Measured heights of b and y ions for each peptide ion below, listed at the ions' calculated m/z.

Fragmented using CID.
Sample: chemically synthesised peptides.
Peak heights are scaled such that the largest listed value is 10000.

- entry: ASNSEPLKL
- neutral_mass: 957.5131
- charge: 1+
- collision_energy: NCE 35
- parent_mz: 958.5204
Ion m/z	Intensity	ion
470.334	10000	y4
699.331	2000	b7
827.426	1300	b8
800.451	1000	y7
686.408	900	y6
489.194	600	b5
373.281	300	y3
599.376	300	y5
586.247	200	b6
887.483	200	y8

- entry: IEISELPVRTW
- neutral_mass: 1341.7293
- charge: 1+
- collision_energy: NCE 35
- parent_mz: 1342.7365
Ion m/z	Intensity	ion
1100.610	10000	y9
771.451	5601	y6
1037.599	2200	b9
658.367	1000	y5
1138.647	1000	b10
900.494	500	y7
987.526	500	y8
572.293	400	b5
1229.652	300	y10
462.246	200	y3
881.498	100	b8

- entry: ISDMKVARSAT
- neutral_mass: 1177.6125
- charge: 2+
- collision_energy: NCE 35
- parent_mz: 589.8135
Ion m/z	Intensity	ion
604.341	10000	y6
530.284	9331	b10++
489.755	6113	y9++
432.242	6001	y8++
505.273	6001	y5
316.150	5444	b3
732.436	4666	y7
863.477	2778	y8
978.504	2666	y9
674.354	2333	b6
575.286	2222	b5
451.250	1888	b8++
434.236	1666	y4
745.391	1555	b7
201.123	1444	b2
533.271	1444	y10++
494.766	1333	b9++
373.199	1111	b7++
447.191	1111	b4
366.722	778	y7++
901.492	667	b8
288.147	444	b5++
1059.562	444	b10
988.524	222	b9
278.135	111	y3
337.681	111	b6++

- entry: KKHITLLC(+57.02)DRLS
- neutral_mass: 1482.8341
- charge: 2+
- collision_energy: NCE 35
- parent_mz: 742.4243
Ion m/z	Intensity	ion
977.508	10000	y8
678.377	7202	y11++
689.903	6802	b11++
1227.651	5601	y10
614.329	5498	y10++
1090.593	5000	y9
763.377	3000	y6
650.293	2700	y5
633.361	2500	b10++
876.461	2200	y7
375.235	1899	y3
507.340	1700	b4
721.472	1700	b6
1109.614	1600	b9
834.556	1300	b7
257.197	1000	b2
394.256	900	b3
490.262	900	y4
489.258	800	y8++
608.388	800	b5
994.587	400	b8
1355.746	300	y11
361.240	200	b6++
545.800	200	y9++